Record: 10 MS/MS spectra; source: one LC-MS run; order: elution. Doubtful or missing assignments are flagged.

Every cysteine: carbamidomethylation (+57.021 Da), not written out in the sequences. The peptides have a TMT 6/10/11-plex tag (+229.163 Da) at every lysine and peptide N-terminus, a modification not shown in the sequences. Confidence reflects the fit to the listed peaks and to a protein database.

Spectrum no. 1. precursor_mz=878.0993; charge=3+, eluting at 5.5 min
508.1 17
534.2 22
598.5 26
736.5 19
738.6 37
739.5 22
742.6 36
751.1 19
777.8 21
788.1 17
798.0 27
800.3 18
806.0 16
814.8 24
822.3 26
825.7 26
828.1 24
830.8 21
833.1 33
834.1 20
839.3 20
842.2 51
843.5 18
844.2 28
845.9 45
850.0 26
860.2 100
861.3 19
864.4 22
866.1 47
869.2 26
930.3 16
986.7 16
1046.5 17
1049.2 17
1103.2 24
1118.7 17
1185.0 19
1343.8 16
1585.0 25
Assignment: no reliable match
Precursor neutral mass: 2631.276 Da

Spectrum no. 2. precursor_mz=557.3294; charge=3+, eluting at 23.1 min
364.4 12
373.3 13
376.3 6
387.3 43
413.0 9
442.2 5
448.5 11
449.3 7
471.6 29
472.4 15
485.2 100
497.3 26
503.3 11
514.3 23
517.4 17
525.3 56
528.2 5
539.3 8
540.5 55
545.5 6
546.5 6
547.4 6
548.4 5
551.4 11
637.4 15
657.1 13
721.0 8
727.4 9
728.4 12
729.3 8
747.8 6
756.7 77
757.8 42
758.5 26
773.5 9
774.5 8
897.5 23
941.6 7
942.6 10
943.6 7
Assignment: unidentified
Precursor neutral mass: 1668.966 Da

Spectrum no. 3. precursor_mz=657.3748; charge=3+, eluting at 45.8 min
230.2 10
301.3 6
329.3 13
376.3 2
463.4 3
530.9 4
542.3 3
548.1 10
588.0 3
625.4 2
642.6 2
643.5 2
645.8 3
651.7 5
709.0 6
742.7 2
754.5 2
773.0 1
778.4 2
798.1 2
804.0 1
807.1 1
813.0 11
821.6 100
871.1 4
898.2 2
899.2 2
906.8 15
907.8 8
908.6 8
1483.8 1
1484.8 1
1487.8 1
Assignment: none found
Precursor neutral mass: 1969.103 Da

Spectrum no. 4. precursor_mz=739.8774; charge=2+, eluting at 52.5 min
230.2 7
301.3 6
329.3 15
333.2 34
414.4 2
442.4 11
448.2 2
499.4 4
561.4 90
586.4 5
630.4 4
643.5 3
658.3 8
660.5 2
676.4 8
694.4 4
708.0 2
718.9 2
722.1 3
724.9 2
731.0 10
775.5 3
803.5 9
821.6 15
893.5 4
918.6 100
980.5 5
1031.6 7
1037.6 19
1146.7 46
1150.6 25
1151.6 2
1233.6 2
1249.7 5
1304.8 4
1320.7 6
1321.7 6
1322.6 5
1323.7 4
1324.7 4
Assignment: no confident match
Precursor neutral mass: 1477.740 Da

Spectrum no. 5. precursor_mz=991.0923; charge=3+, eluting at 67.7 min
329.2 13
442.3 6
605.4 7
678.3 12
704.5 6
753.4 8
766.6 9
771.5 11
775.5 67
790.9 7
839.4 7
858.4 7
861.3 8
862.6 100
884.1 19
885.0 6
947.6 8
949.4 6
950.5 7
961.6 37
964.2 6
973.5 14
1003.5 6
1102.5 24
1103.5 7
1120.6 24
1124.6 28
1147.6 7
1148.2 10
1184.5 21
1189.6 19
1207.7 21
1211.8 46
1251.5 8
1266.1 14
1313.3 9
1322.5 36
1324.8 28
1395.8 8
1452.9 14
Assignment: unidentified
Precursor neutral mass: 2970.255 Da

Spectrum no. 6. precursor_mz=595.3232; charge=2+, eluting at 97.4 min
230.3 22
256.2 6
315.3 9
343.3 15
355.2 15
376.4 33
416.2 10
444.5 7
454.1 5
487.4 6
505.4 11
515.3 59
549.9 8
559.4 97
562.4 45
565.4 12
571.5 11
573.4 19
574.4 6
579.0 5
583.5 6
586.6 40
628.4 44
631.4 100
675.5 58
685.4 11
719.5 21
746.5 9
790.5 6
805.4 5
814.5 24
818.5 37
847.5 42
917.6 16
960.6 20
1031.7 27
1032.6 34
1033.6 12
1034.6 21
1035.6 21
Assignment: no peptide assigned
Precursor neutral mass: 1188.632 Da

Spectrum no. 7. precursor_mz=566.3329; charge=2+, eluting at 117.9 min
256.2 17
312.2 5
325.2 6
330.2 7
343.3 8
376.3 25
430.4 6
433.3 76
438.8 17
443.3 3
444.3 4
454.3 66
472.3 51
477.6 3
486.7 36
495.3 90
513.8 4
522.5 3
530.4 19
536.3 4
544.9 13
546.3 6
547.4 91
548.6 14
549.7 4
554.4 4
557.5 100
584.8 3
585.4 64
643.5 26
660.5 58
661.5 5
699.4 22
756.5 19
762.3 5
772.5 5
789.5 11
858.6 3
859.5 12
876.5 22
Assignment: none found
Precursor neutral mass: 1130.651 Da

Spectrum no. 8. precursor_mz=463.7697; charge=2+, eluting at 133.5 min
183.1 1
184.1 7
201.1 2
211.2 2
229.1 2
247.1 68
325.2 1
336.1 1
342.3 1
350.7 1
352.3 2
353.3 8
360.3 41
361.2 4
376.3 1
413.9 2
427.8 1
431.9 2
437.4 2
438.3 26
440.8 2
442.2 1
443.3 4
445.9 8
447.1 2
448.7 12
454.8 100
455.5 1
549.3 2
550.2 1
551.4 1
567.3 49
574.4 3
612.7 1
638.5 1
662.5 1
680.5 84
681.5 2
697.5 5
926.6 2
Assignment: no peptide assigned
Precursor neutral mass: 925.525 Da

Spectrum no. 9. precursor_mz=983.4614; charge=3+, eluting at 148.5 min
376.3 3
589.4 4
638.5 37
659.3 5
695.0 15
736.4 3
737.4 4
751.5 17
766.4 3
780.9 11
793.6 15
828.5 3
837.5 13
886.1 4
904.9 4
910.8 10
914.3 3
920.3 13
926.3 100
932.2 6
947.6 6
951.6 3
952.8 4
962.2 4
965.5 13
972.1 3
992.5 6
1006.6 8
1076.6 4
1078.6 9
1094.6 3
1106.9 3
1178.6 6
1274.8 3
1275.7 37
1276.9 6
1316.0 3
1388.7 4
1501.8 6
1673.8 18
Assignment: no confident match
Precursor neutral mass: 2947.362 Da

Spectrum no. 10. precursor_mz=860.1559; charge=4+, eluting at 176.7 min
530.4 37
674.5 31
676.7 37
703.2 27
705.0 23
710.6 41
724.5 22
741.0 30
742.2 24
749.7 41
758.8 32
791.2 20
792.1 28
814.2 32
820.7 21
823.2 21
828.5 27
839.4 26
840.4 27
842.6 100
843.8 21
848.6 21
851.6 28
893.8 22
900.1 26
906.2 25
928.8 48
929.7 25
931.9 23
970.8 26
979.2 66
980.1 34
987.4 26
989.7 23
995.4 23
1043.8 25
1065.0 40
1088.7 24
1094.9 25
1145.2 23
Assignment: unidentified
Precursor neutral mass: 3436.594 Da

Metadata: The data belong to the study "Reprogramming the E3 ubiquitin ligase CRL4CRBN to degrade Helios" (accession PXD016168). The sample was sourced from Homo sapiens. Conditions of this sample: run type: fraction series; strain: Jurkat; material: cells; health: T-cell acute lymphoblastic leukemia cell line; time: 4 hours; tmt channels: vehicle (DMSO) x3, ALV1 1 µM, ALV2 1 µM; fraction: 19. The proteins underwent trypsin digestion. Spectra were recorded on Orbitrap Fusion Lumos using CID fragmentation. The fragment scans are low resolution (about ±0.5 m/z).